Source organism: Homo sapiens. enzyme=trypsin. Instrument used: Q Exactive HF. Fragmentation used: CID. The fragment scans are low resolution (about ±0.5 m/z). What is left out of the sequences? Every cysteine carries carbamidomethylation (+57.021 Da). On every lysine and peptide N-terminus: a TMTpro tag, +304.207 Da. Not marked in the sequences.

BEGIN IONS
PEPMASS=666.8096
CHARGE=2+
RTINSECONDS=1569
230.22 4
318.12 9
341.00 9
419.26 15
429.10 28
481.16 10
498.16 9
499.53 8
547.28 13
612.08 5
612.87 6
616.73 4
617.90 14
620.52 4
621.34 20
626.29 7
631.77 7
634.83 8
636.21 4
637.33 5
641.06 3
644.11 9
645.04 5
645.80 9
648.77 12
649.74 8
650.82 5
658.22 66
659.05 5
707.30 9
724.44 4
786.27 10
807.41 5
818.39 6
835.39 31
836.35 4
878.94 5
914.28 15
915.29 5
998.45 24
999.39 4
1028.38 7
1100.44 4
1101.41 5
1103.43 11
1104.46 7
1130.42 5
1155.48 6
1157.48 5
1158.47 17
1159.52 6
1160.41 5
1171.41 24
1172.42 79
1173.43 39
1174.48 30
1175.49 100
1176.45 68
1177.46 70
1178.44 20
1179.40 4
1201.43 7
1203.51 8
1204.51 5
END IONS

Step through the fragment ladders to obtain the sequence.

Precursor record: m/z 666.8096 | charge 2+ | neutral mass 1331.605 Da.

Reading from the C-terminal end, the y series starts at water plus a proton (19.018):
y(n) 498.16: +479.14 = residues not identified by this step
y(n) 626.29: +128.13 = Q
y(n) 786.27: +159.98 = C(+57.02)
y(n) 914.28: +128.01 = Q
Remaining mass between the last y ion and MH+: 418.33 = N with the terminal +304.21

b ladder from the N-terminus, baseline proton = 1.007:
b1 419.26: +418.25 = N with the terminal +304.21
b2 547.28: +128.02 = Q
b3 707.30: +160.02 = C(+57.02)
b4 835.39: +128.09 = Q
b5 998.45: +163.06 = Y
b6 1158.47: +160.02 = C(+57.02)
From the end of the b ladder to the whole peptide (MH+, less water): 156.13 = R

Assigned peptide NQCQYCR, theoretical mass 1331.604 Da.

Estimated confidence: 99%
Annotation: 318.12 y2-NH3, 419.26 b1, 481.16 y3-NH3, 498.16 y3, 547.28 b2, 626.29 y4, 658.22 p-H2O^2+, 707.30 b3, 786.27 y5, 807.41 a4, 818.39 b4-NH3, 835.39 b4, 836.35 b4 M+1, 914.28 y6, 915.29 y6 M+1, 998.45 b5, 999.39 b5 M+1, 1158.47 b6, 1159.52 b6 M+1